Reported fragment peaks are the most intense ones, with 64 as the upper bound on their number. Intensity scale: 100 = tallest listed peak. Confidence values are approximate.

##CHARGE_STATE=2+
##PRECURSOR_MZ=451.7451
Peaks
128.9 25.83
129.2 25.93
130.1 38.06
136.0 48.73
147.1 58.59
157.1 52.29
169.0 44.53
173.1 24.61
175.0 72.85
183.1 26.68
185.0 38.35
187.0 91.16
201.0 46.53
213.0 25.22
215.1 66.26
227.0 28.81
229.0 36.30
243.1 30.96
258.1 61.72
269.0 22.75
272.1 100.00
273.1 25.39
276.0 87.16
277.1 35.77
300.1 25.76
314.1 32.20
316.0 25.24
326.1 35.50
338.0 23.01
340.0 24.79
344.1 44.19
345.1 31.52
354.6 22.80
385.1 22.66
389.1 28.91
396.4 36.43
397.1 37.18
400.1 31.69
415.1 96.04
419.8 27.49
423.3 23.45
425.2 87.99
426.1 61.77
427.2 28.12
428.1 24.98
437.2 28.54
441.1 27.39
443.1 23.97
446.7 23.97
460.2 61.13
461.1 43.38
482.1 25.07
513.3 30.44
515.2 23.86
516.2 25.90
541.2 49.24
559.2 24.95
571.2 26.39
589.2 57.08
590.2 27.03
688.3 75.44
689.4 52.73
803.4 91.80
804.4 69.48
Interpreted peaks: 803.4 is y7; 187.0 is a2; 276.0 is y2; 688.3 is y6; 215.1 is b2; 460.2 is y4; 147.1 is y1; 589.2 is y5; 314.1 is b3; 389.1 is y3; 590.2 is y5 isotope; 571.2 is y5-H2O; 443.1 is b4
Plausible peptides:
  VDVEALEK (99%)
Mass error: -0.0 ppm
Share of listed intensity explained: 27%
From protein: Uncharacterized protein (Tery_3250, Q10ZG0)
Location: 332-339
Protein's organism: Trichodesmium erythraeum
Precursor neutral mass: 901.476 Da
Residues the ladder does not order: none

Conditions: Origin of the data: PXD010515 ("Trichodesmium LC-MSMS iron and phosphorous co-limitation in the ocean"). Derived from Trichodesmium erythraeum IMS101. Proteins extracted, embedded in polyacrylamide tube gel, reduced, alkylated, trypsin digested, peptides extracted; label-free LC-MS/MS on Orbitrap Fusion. The sample: strain: IMS101. The peptides result from digestion with trypsin. Note that the instrument was Orbitrap Fusion. Fragment tolerance: 0.5 m/z.